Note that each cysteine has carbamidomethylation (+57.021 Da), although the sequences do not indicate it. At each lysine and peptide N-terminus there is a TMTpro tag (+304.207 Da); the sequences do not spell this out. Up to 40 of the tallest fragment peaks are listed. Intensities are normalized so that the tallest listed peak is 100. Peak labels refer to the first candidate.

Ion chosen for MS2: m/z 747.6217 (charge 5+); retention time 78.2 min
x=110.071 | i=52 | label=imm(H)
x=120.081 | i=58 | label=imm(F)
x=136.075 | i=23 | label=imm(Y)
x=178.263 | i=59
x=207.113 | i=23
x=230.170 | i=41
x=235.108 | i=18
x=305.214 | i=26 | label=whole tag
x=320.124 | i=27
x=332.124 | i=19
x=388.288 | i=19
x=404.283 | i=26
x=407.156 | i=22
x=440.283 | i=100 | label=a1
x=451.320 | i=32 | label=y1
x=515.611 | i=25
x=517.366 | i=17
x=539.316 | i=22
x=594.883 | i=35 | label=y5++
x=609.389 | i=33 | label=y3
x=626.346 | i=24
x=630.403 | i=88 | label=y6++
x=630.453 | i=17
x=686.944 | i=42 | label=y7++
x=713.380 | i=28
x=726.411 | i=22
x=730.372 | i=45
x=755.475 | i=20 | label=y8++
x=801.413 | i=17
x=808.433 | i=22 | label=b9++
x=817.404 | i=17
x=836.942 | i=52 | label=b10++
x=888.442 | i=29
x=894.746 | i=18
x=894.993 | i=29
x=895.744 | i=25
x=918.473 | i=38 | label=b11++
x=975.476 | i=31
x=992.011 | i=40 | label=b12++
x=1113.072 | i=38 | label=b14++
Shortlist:
1) YETEKNNGAGYFLEHLAFKGTK - fairly confident
Modified residues: only the fixed ones; Chemical formula: C147[13C]28H269N33[15N]8O47; Monoisotopic mass: 3733.0622 Da; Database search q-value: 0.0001; Protein match: Cytochrome b-c1 complex subunit 1, mitochondrial (Uqcrc1, Q9CZ13); Taxon: Mus musculus

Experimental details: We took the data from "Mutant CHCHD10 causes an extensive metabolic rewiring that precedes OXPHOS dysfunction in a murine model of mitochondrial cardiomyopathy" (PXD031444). Sample origin: Mus musculus. The sample: material: heart. The digestion used trypsin. These are HCD spectra acquired on Orbitrap Fusion Lumos.